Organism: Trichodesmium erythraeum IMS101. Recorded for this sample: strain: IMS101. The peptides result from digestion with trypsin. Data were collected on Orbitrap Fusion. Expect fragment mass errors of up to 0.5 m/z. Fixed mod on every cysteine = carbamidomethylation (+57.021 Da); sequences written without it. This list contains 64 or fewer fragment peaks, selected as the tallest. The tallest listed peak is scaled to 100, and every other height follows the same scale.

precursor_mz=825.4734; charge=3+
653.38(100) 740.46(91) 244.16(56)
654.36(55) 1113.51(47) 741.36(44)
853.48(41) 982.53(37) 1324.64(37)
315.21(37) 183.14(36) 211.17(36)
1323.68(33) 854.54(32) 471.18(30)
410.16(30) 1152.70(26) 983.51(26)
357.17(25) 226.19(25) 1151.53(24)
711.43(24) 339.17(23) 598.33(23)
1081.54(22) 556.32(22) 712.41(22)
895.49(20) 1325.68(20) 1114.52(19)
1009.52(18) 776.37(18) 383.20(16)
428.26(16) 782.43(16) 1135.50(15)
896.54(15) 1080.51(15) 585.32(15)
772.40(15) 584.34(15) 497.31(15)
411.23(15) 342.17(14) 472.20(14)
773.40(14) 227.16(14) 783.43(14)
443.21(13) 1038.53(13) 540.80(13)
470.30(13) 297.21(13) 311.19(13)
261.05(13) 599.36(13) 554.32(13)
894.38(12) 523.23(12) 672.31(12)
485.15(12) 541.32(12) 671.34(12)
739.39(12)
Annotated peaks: {"y(2) +PK": 244.16, "y(3) +A": 315.21, "y(4) +I": 428.26, "y(6) +GA": 556.32, "y(7) +P": 653.38, "y(8) +S": 740.46, "y(9) +L": 853.48, "y(10) +E": 982.53, "y(11) +M": 1113.51, "y(13) +PL": 1323.68, "b(3) +IKD": 357.17, "b(4) +Q": 485.15, "b(5) +L": 598.33, "b(6) +L": 711.43, "b(8) +LA": 895.49, "b(9) +N": 1009.52, "b(10)²⁺ +A": 540.80, "b(11) +A": 1151.53, "y(2)-H2O": 226.19, "y(3)-H2O": 297.21, "y(4)-H2O": 410.16, "b(3)-H2O": 339.17, "b(21)²⁺ or b(10)": 1080.51, "y(7) isotope": 654.36, "y(8) isotope": 741.36, "y(10) isotope": 983.51, "y(11) isotope": 1114.52}
Suggested sequence: IKDQLLLANAAPLMELSPGAIAPK (0.99)
Modifications: none | Theoretical neutral mass: 2473.3978 Da | Error: +0.2 ppm | Share of listed intensity explained: 58% | Organism: Trichodesmium erythraeum | Measured neutral mass: 2473.398 Da